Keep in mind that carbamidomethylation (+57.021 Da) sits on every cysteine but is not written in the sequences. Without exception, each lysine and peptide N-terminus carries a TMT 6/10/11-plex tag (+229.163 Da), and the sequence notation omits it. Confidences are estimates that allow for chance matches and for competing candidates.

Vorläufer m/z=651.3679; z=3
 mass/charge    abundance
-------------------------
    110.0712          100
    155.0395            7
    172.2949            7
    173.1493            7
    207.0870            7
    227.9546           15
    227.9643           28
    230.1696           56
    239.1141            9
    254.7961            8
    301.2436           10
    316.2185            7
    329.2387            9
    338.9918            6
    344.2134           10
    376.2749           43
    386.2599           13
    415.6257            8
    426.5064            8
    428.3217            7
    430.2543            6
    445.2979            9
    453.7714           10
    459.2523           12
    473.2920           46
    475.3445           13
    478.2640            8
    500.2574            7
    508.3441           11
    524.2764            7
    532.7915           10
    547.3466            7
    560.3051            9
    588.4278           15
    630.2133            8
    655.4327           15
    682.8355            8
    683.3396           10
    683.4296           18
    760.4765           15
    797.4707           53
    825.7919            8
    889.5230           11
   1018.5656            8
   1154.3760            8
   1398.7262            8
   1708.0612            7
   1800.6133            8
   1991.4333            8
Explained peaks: y1 +K 376.2749, y2 +V 475.3445, y3 +L 588.4278, y5 +GD 760.4765, y6 +E 889.5230, y7 +E 1018.5656, b1 +V 329.2387, b2 +G 386.2599, b3 +S 473.2920, b5 +PI 683.4296, b6 +N 797.4707, b11^2+ 682.8355, b7-NH3^2+ 459.2523, a1 301.2436, a3 445.2979, a5 655.4327, imm H 110.0712, intact tag 230.1696, b11^2+ isotope 683.3396
First choice: VGSPINHEEGDLVK - very strong, 99%
Molecular formula: C80[13C]8H144N20[15N]2O27 | Mass error: +2.0 ppm | Share of listed intensity explained: 64% | Bonds covered: 11 of 13 | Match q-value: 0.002 | From protein: 26S proteasome non-ATPase regulatory subunit 4 (Rpn10, P55035) | Location: 113-126 | Species: Drosophila melanogaster | Measured neutral mass: 1951.082 Da | Termini: one end was not made by the enzyme

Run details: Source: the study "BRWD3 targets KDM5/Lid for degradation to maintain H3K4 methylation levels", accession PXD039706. Material from Drosophila melanogaster was analysed. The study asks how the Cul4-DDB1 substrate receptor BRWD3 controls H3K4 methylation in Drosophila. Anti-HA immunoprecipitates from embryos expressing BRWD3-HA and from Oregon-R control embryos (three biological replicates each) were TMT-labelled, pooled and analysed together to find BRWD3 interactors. The peptides result from digestion with trypsin. Instrument and fragmentation method: Orbitrap Fusion, HCD.